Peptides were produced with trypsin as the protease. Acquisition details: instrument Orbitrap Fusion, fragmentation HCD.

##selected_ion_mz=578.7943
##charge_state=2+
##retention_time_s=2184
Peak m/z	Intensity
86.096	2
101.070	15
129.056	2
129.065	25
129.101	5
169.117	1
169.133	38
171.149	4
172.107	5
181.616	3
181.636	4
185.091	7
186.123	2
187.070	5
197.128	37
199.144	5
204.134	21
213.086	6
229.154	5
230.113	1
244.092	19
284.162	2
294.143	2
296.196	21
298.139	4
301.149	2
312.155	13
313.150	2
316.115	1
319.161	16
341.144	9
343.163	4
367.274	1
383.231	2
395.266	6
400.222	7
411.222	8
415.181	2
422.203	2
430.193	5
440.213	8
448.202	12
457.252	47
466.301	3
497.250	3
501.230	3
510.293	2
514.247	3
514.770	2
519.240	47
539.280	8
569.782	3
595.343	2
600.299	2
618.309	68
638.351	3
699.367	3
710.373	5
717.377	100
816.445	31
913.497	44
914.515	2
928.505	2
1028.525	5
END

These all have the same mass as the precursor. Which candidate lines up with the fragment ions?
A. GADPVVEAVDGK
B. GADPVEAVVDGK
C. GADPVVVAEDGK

C - GADPVVVAEDGK. Ion matches (b and y): 14 for A, 12 for B and 17 for C.

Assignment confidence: 0.99
Peak identities:
717.377	y7
618.309	y6
519.240	y5
457.252	y9²⁺
913.497	y9
169.133	internal PV-CO
197.128	internal PV
816.445	y8
129.065	b2
296.196	internal PVV
204.134	y2
244.092	b3
319.161	y3
101.070	a2
312.155	internal DPV
448.202	y4
341.144	b4
440.213	b5
539.280	b6
411.222	internal DPVV
185.091	internal DP-CO
213.086	internal DP
395.266	internal PVVV
430.193	y4-H2O
199.144	internal VV
129.101	y1-H2O
1028.525	y10
187.070	internal AD
171.149	internal VV-CO
699.367	y7-H2O
466.301	internal PVVVA
501.230	y5-H2O
638.351	b7
514.770	y10²⁺
595.343	internal PVVVAE
422.203	b5-H2O
600.299	y6-H2O
186.123	y2-H2O
415.181	internal VAED
301.149	y3-H2O
313.150	a4
316.115	internal AED